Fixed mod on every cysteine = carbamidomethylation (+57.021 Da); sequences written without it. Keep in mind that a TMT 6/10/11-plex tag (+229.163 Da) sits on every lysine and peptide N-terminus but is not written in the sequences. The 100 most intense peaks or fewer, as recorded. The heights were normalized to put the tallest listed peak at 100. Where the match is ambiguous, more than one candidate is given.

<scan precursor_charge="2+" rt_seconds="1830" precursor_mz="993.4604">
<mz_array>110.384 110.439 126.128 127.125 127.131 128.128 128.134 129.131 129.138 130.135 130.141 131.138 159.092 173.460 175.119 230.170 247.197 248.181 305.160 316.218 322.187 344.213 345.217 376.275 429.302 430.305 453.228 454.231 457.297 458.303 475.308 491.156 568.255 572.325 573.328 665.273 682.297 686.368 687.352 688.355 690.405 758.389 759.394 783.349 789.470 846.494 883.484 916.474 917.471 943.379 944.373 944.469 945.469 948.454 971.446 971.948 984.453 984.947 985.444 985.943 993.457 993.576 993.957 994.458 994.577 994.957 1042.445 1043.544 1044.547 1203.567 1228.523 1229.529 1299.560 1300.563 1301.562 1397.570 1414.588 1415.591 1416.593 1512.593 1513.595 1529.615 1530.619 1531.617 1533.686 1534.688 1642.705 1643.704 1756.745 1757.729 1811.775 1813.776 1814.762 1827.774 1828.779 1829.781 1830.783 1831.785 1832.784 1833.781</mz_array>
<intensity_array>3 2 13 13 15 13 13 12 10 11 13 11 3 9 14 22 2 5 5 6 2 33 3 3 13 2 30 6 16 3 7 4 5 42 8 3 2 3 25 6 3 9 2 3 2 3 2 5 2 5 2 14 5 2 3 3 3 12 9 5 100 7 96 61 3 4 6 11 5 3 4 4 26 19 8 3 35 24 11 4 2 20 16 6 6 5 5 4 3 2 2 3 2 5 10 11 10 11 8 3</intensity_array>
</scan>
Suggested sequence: NIN[Deamidated]DAWVCTNDMFR - 99%
PTMs: deamidation on N3
Monoisotopic mass: 1984.8974 Da
Error: +4.4 ppm
Matched intensity: 87%
Backbone bonds with an ion: 13 of 13
From protein: Nuclear transport factor 2 (NUTF2, P61970)
Position in protein: 107-120
Order not fixed by the main ion series: none
Peak annotations:
- 175.119: y1
- 322.187: y2
- 453.228: y3
- 568.255: y4
- 682.297: y5
- 783.349: y6
- 943.379: y7
- 1042.445: y8
- 1228.523: y9
- 1299.560: y10
- 1414.588: y11
- 1529.615: y12
- 1642.705: y13
- 344.213: b1
- 457.297: b2
- 572.325: b3
- 687.352: b4
- 758.389: b5
- 944.469: b6
- 1043.544: b7
- 1203.567: b8
- 1533.686: b11
- 305.160: y2-NH3
- 665.273: y5-NH3
- 1397.570: y11-NH3
- 1512.593: y12-NH3
- 316.218: a1
- 429.302: a2
- 916.474: a6
- 984.453: precursor-H2O++
- 984.947: precursor-NH3++
- 993.457: precursor++
- 491.156: internal-CTND
- 159.092: imm(W)
- 230.170: intact tag
- 126.128: reporter ion
- 127.125: reporter ion
- 127.131: reporter ion
- 128.128: reporter ion
- 128.134: reporter ion
- 129.131: reporter ion
- 129.138: reporter ion
- 130.135: reporter ion
- 130.141: reporter ion
- 131.138: reporter ion
- 345.217: b1 isotope
- 430.305: a2 isotope
- 454.231: y3 isotope
- 458.303: b2 isotope
- 573.328: b3 isotope
- 688.355: b4 isotope
- 759.394: b5 isotope
- 917.471: a6 isotope
- 945.469: b6 isotope
- 985.444: precursor-NH3++ isotope
- 985.943: precursor-NH3++ 2nd isotope
- 993.957: precursor++ isotope
- 994.458: precursor++ 2nd isotope
- 994.957: precursor++ 3rd isotope
- 1044.547: b7 isotope
- 1229.529: y9 isotope
- 1300.563: y10 isotope
- 1301.562: y10 2nd isotope
- 1415.591: y11 isotope
- 1416.593: y11 2nd isotope
- 1513.595: y12-NH3 isotope
- 1530.619: y12 isotope
- 1531.617: y12 2nd isotope
- 1534.688: b11 isotope
- 1643.704: y13 isotope

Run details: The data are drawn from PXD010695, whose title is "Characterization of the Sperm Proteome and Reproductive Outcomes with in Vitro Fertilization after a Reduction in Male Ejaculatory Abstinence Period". The analysed material came from Homo sapiens. Experimental condition: material: sperm from semen; clinical group: normal. The proteins had been digested by trypsin. The spectra come from Orbitrap Fusion, and fragmentation was by HCD.